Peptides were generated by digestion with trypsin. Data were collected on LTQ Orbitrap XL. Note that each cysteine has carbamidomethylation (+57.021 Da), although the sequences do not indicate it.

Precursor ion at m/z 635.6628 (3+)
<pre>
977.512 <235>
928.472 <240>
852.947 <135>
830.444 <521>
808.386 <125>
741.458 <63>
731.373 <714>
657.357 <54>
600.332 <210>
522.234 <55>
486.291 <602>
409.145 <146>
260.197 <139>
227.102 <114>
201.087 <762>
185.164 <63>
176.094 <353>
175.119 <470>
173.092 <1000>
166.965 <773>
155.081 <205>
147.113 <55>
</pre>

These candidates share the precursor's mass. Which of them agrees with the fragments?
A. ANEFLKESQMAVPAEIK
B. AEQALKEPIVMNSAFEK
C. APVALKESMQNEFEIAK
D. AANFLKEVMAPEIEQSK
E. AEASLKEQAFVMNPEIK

Answer: E (AEASLKEQAFVMNPEIK). A count of matched b and y ions gives 2 for A, 3 for B, 1 for C, 1 for D and 10 for E.

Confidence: 0.99
Matched peaks:
y1	147.113
a2	173.092
b2	201.087
int(PE)	227.102
y2	260.197
y4	486.291
b6	600.332
y6	731.373
y7	830.444
y15++	852.947
b9	928.472
y8	977.512